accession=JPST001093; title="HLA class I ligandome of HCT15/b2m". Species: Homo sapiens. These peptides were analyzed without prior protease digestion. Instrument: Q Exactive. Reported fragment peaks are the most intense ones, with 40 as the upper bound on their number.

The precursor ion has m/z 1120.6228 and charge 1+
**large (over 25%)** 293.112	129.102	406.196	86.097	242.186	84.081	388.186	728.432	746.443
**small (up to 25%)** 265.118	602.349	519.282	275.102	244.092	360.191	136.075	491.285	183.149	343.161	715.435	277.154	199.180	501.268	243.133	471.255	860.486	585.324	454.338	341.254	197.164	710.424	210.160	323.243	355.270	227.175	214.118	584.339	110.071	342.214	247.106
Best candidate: EYLIKVNEI
Chance of being right: 50%
Lower-ranked matches: EYLLKVNEI - 50%
Fragment assignments for the first candidate: 293.112 (b2), 406.196 (b3), 86.097 (Imm-L/I), 242.186 (internal IK), 84.081 (Imm-K-NH3), 728.432 (b6-H2O), 746.443 (b6), 265.118 (a2), 602.349 (y5), 519.282 (b4), 244.092 (internal NE), 136.075 (Imm-Y), 491.285 (a4), 343.161 (internal VNE), 715.435 (y6), 277.154 (internal YL), 199.180 (internal LI-CO), 501.268 (b4-H2O), 243.133 (y2-H2O), 471.255 (internal KVNE), 860.486 (b7), 585.324 (y5-NH3), 454.338 (internal LIKV), 341.254 (internal IKV), 355.270 (internal LIK), 227.175 (internal LI), 214.118 (internal VN), 584.339 (y5-H2O), 342.214 (internal KVN)